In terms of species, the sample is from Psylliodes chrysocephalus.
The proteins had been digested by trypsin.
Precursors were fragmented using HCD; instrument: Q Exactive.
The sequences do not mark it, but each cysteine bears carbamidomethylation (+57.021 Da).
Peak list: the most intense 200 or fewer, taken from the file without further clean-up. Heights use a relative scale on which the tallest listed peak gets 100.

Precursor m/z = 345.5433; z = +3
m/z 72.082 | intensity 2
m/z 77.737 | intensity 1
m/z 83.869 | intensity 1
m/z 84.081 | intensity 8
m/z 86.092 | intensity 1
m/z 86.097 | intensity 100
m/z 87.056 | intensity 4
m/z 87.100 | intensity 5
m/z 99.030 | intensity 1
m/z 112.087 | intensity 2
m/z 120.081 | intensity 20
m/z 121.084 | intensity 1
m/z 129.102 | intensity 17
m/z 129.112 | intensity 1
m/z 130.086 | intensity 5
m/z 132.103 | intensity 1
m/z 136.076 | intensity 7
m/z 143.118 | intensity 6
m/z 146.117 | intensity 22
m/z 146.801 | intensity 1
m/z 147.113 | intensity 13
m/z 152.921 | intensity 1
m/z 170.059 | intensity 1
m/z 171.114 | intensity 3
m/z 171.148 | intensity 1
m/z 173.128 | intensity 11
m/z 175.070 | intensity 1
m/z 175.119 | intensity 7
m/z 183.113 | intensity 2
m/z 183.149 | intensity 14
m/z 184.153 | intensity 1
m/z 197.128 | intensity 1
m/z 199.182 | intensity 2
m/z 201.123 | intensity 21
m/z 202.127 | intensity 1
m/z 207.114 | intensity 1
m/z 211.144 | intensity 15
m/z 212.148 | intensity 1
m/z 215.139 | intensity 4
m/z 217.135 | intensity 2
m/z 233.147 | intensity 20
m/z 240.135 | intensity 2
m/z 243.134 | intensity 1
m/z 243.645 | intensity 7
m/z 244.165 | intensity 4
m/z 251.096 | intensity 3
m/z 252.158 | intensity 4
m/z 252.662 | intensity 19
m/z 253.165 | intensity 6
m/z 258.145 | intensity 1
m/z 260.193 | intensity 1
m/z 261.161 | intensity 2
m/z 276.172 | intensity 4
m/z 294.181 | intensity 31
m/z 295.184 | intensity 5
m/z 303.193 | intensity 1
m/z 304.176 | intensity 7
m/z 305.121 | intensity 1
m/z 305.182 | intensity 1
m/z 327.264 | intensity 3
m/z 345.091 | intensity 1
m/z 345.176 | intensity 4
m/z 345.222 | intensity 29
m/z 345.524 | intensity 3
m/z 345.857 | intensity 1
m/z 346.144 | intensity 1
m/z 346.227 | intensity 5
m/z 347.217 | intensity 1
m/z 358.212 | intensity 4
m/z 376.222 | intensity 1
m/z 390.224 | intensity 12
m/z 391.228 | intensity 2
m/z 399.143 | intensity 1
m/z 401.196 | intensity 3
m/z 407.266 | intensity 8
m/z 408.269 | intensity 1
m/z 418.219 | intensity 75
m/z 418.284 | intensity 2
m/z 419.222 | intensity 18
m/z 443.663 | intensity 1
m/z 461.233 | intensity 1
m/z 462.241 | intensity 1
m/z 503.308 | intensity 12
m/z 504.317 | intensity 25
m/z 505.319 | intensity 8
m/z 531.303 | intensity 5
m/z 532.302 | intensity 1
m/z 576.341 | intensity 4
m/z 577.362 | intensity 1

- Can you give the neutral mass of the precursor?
  By the relation M = (m/z − 1.00728) × 3, M is 1033.608 Da.

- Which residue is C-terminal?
  K = lysine.

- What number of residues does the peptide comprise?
  The peptide is 8 residues long.

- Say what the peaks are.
  147.113 y1 +K, 294.181 y2 +F, 407.266 y3 +I, 504.317 y4 +P, 252.662 y4 2+, 304.176 b2 +RF, 418.219 b3 +N, 531.303 b4 +I, 129.102 y1-H2O, 130.086 y1-NH3, 276.172 y2-H2O, 401.196 b3-NH3, 129.112 a1, 390.224 a3, 503.308 a4, 183.149 IP-CO internal, 211.144 IP internal, 261.161 IF internal, 358.212 PIF internal, 84.081 imm K-NH3, 86.097 imm L/I, 87.056 imm N, 112.087 imm R-NH3, 120.081 imm F, 87.100 imm L/I M+1, 121.084 imm F M+1, 184.153 IP-CO internal M+1, 212.148 IP internal M+1, 253.165 y4 2+ M+1, 295.184 y2 M+1, 305.182 b2 M+1, 391.228 a3 M+1, 408.269 y3 M+1, 419.222 b3 M+1, 505.319 y4 M+1, 532.302 b4 M+1

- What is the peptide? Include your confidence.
  * RFNIPIFK, 99%

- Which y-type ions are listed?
  y1, y2, y3 and y4.

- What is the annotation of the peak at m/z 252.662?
  m/z 252.662: y4 2+, the last 4 residues (PIFK), charge 2+.

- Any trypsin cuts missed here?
  1, C-terminal to R1.

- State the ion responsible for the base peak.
  You are looking at imm L/I at m/z 86.097, which corresponds to the immonium ion of leucine or isoleucine.